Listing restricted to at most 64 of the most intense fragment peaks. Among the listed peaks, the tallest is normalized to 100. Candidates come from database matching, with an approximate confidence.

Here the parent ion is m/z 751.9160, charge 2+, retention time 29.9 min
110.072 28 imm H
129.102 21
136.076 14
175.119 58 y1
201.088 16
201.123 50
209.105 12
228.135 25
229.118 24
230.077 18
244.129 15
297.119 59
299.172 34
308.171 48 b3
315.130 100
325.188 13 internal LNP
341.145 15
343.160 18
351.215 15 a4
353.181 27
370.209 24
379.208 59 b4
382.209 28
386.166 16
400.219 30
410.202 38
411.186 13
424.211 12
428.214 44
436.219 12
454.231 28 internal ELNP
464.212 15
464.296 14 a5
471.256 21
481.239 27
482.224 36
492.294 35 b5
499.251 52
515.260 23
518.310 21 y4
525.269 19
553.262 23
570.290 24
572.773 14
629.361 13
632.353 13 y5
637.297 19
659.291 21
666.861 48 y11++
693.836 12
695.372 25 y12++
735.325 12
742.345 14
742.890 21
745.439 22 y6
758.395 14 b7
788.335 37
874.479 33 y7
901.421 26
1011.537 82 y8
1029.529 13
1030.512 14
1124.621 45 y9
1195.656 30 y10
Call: IGHALHELNPVFR [99%]
Modified residues: none
Chemical formula: C69H107N21O17
Error: +1.4 ppm
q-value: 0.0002
Protein: Uncharacterized protein (PSYICH_LOCUS15246, A0A9P0DCC4)
Species: Psylliodes chrysocephalus
Stretches of unproven order: P10-F12

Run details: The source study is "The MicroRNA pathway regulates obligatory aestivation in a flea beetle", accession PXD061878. Taxon: Psylliodes chrysocephalus. Experimental condition: material: whole body, adult females (pool of 4). The protease used was trypsin. The mass spectrometer used was Q Exactive, with HCD as the fragmentation method.